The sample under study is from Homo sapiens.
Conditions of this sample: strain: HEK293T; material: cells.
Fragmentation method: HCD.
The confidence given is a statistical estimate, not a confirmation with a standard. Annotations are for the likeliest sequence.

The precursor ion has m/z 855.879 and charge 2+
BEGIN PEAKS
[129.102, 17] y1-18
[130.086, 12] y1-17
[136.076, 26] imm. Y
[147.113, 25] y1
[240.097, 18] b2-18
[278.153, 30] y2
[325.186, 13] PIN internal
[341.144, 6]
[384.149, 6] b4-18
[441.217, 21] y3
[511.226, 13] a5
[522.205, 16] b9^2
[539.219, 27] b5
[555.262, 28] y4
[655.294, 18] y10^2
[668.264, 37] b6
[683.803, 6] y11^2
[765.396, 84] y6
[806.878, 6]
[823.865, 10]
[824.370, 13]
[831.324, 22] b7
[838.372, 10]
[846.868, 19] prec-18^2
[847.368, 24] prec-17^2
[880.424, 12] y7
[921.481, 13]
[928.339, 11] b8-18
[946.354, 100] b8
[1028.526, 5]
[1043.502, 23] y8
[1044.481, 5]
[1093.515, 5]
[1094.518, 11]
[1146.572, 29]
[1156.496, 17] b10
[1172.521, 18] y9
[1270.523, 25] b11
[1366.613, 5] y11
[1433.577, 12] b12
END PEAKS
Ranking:
- (ac)-SQSGHEYDPINYMK [99%]
Chemical formula: C74H107N19O26S; Calculated monoisotopic mass: 1709.7355 Da; Explained intensity: 86%; Stretches of unproven order: S1-S3